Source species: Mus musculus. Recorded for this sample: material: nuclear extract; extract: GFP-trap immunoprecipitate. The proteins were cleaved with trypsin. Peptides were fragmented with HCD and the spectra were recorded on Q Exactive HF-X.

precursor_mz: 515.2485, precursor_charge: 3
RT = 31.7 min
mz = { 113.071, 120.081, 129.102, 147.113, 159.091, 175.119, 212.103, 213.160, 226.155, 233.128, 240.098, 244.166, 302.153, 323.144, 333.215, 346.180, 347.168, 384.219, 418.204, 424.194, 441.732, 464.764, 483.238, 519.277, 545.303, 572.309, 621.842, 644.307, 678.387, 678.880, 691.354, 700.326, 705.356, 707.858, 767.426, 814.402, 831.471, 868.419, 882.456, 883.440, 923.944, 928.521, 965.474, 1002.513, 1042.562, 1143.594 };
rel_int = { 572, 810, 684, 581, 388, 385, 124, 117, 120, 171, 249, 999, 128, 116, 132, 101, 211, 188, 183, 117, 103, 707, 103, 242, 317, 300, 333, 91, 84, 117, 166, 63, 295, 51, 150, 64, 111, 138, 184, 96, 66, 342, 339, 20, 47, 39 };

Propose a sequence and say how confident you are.
1) QQANHPYWADSVK - 99%

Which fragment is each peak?
129.10 y1-H2O | 147.11 y1 | 159.09 immonium W | 240.10 b2-NH3 | 323.14 int(ANH) | 333.22 y3 | 424.19 b4-H2O | 483.24 y8++ | 519.28 y5 | 644.31 y11++ | 705.36 y6 | 868.42 y7 | 965.47 y8
Likely interfering peptide: GMIVTNPGTKPSSVR (3+), giving 175.12 y1 | 302.15 b3 | 545.30 y5 | 831.47 y8 | 928.52 y9 | 1042.56 y10